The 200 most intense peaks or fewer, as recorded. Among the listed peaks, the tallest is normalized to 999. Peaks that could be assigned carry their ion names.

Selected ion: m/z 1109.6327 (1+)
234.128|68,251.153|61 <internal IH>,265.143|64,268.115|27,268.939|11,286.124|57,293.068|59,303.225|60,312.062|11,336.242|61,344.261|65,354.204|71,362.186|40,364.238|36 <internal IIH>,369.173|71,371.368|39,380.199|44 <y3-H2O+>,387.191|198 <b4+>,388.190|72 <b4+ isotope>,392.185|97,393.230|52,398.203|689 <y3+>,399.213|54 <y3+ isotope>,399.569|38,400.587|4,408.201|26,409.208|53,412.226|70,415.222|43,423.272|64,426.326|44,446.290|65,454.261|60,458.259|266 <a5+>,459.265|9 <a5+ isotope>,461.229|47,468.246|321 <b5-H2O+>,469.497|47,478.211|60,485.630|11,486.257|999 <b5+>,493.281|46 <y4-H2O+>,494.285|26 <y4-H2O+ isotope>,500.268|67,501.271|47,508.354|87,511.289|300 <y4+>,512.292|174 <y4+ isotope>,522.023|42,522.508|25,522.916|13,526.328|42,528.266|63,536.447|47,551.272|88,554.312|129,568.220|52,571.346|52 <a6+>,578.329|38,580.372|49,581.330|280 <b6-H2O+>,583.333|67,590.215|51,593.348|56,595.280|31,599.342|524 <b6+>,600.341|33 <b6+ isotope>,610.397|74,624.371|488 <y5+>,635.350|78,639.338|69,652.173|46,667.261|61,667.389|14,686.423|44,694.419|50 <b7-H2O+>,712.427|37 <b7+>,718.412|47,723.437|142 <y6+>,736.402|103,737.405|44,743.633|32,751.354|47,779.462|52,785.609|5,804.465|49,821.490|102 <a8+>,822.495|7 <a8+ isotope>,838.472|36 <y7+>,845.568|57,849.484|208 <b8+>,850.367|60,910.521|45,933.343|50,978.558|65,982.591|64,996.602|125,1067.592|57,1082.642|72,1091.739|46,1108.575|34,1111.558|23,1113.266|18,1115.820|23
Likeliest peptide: SLADVIIHEI, 0.99
Molecular formula: C50H84N12O16; Error: +11.4 ppm; Intensity explained: 57%; Source protein: Aminopeptidase B (RNPEP, Q9H4A4); Order taken from the database: S1-A3, E9-I10

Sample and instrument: The biological material was derived from Homo sapiens. Recorded for this sample: material: pancreatic islets; clinical group: non-diabetic donor; treatment: none (untreated); extract: HLA class I-bound peptides (W6/32 immunoprecipitation). The experiment did not involve protease digestion of the sample. Instrument | timsTOF SCP.